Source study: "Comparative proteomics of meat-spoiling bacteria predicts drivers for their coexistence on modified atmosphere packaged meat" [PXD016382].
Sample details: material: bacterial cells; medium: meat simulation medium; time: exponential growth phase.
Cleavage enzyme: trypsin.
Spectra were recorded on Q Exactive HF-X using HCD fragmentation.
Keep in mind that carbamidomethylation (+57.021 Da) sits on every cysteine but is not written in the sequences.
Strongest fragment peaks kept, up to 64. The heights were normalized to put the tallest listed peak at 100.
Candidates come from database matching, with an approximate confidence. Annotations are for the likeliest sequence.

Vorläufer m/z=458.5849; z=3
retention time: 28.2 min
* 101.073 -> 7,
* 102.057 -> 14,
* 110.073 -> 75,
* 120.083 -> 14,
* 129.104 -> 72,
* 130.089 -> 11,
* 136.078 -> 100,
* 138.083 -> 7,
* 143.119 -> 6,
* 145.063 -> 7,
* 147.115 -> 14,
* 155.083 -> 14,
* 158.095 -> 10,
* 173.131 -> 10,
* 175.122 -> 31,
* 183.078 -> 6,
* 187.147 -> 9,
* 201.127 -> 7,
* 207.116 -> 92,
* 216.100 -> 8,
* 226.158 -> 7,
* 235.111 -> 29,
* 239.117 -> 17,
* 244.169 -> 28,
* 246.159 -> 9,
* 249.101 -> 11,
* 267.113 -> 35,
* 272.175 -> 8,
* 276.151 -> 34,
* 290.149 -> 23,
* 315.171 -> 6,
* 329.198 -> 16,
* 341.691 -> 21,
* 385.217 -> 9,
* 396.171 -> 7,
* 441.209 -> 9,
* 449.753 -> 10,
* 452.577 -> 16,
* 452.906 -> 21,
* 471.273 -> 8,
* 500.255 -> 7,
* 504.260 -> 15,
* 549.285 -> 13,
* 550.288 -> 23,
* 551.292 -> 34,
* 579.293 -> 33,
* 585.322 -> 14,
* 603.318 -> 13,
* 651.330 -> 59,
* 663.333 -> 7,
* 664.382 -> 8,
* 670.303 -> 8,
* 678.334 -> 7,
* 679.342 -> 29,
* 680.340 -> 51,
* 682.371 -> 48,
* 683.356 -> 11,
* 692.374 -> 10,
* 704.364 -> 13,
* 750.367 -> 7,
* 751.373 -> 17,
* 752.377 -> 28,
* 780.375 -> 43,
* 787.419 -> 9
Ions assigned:
* 110.073 = immonium H
* 682.371 = y6
* 551.292 = a5
* 579.293 = b5
* 175.122 = y1
* 290.149 = b5++
* 452.906 = p-NH3+++
* 341.691 = y6++
* 452.577 = p-H2O+++
* 585.322 = y5
* 692.374 = b6
* 158.095 = y1-NH3
* 664.382 = a6
* 272.175 = y2
* 471.273 = y4
* 101.073 = immonium Q
Likeliest peptide: GRPMHLPNAQPR, 99%
Molecular formula: C58H96N22O15S
Monoisotopic mass: 1372.7146 Da
Precursor mass error: +13.3 ppm
Backbone bonds with an ion: 6 of 11
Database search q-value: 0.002
Precursor neutral mass: 1372.733 Da